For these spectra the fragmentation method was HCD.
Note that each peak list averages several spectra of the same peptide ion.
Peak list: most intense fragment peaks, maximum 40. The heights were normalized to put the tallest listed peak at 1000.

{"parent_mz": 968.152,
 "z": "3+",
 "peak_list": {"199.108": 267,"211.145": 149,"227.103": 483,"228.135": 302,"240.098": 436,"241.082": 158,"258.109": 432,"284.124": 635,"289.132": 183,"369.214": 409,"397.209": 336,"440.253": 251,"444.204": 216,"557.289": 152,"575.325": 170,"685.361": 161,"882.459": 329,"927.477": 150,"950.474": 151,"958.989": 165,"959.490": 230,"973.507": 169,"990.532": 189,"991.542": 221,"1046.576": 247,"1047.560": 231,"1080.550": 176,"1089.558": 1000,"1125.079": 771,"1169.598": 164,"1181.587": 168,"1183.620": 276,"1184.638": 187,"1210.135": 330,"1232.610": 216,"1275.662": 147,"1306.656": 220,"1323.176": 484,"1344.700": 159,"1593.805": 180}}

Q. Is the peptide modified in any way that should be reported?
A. Yes, report carbamidomethylation on C23.

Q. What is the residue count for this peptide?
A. Its length is 25 residues.

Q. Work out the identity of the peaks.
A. y3 at 444.204 | y4 at 557.289 | y7 at 927.477 | y9 at 1169.598 | y10 at 1306.656 | y13 at 1593.805 | y18++ at 1089.558 | y19++ at 1125.079 | y21++ at 1210.135 | y23++ at 1323.176 | y23+++ at 882.459 | b2 at 258.109 | y18-H2O++ at 1080.550 | b2-H2O at 240.098 | b2-NH3 at 241.082 | internal PT at 199.108 | internal PE at 227.103 | internal PEG at 284.124 | internal C(+57.02)K at 289.132 | internal PEGI at 397.209

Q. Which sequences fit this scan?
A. EQPEGIAPTWTVSSLHELEQLLC(+57.02)KH
Confidence: 99%